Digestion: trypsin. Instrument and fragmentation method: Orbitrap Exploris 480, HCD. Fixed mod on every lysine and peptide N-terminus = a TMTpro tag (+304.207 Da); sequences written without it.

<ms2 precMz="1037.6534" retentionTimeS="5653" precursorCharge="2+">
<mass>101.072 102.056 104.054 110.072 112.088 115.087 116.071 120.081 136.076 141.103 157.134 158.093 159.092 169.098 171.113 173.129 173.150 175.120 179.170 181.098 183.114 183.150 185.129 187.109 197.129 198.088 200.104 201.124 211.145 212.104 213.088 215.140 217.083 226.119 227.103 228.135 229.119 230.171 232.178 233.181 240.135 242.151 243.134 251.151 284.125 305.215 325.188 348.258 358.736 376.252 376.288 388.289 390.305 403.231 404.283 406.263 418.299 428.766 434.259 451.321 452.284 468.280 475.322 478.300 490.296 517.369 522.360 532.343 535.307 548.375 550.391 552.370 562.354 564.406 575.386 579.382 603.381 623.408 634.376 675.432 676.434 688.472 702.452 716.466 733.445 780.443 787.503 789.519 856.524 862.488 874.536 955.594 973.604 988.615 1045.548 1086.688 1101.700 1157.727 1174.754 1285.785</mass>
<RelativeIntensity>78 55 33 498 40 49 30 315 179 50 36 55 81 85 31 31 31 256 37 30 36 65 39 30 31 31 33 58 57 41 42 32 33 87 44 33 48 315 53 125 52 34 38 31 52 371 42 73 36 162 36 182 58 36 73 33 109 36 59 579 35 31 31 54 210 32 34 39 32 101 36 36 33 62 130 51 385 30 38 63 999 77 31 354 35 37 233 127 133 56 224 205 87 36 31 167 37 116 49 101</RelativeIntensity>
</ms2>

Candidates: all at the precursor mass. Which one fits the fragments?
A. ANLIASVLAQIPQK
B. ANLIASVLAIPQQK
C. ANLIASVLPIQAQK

The answer is ANLIASVLAQIPQK, option A.

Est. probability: 99%
Explained peaks:
676.434,y3
451.321,y1
603.381,b3
305.215,intact tag
716.466,b4
787.503,b5
874.536,b6
490.296,b2
955.594,b7-18
1086.688,b8
376.252,b1
856.524,b6-18
575.386,a3
789.519,y4
1157.727,b9
1285.785,b10
226.119,int PQ
973.604,b7
169.098,int SV-18
101.072,imm. Q
688.472,a4
348.258,a1
183.150,int IP-28
211.145,int IP
579.382,y2
185.129,int IA
1101.700,y7
157.134,int IA-28
988.615,y6
242.151,int QI
200.104,int AQ
562.354,y2-17
228.135,int NL
187.109,int SV